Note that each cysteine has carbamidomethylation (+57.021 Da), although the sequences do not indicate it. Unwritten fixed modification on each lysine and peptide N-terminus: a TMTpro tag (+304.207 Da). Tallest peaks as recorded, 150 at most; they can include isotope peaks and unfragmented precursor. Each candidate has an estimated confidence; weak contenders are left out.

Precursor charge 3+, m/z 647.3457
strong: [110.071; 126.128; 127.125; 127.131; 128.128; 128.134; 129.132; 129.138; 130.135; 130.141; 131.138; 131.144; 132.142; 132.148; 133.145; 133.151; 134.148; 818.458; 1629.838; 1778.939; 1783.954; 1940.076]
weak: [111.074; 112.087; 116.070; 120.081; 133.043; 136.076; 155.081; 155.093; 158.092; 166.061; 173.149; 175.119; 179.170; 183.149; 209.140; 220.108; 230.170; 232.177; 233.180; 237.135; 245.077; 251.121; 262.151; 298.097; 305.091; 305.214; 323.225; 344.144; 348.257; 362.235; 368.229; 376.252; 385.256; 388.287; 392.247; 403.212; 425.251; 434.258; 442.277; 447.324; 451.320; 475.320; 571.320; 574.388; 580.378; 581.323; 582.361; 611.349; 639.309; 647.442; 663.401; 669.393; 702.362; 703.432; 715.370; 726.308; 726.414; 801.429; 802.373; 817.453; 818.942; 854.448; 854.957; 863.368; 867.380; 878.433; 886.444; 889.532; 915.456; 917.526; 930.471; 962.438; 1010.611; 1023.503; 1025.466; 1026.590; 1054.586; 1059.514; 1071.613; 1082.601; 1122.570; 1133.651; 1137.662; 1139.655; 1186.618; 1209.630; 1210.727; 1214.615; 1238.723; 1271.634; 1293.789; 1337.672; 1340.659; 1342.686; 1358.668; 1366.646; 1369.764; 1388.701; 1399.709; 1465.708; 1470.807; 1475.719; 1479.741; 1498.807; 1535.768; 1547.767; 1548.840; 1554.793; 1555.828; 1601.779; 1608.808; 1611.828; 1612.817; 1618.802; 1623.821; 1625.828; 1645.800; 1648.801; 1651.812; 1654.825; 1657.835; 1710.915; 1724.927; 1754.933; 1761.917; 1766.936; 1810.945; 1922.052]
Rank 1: GIVEDVHCGSMK [99%]
PTMs: only the fixed ones
Share of listed intensity explained: 60%
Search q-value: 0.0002
Residues whose order the peaks leave open: none
Annotated peaks: imm. H (110.071) | imm. H iso1 (111.074) | tag reporter (126.128) | tag reporter (127.125) | tag reporter (127.131) | tag reporter (128.128) | tag reporter (128.134) | tag reporter (129.132) | tag reporter (129.138) | tag reporter (130.135) | tag reporter (130.141) | tag reporter (131.138) | tag reporter (131.144) | tag reporter (132.142) | tag reporter (132.148) | imm. C(cam) (133.043) | tag reporter (133.145) | tag reporter (133.151) | tag reporter (134.148) | internal-CGS (305.091) | whole tag (305.214) | internal-VED (344.144) | b1 (362.235) | a2 (447.324) | y1 (451.320) | b2 (475.320) | b3 (574.388) | y2 (582.361) | y3 (669.393) | b4 (703.432) | y4 (726.414) | b5 (818.458) | y5 (886.444) | a6 (889.532) | b6 (917.526) | y6 (1023.503) | a7 (1026.590) | b7 (1054.586) | y7 (1122.570) | a8 (1186.618) | b8 (1214.615) | b9 (1271.634) | b10-H2O (1340.659) | b10 (1358.668) | y9 (1366.646) | y10 (1465.708)
Another precursor seems to contribute: SGKEEVMEGPLR, charge 3, m/z 647.36; its peaks: y1 (175.119) | y3 (385.256) | y4 (442.277) | y5 (571.320) | y6 (702.362) | y7 (801.429) | y8 (930.471) | b4 (1010.611) | y9 (1059.514) | b5 (1139.655) | b6 (1238.723) | b7 (1369.764) | b8 (1498.807) | y11 (1548.840) | b9 (1555.828)

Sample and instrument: Organism(s): Rattus norvegicus. Conditions of this sample: material: hippocampus; time: young adult (8 weeks old at start); tmt mix: ethanol gavage and water gavage rats; fraction: 23. Cleaved with trypsin. The instrument was Q Exactive HF.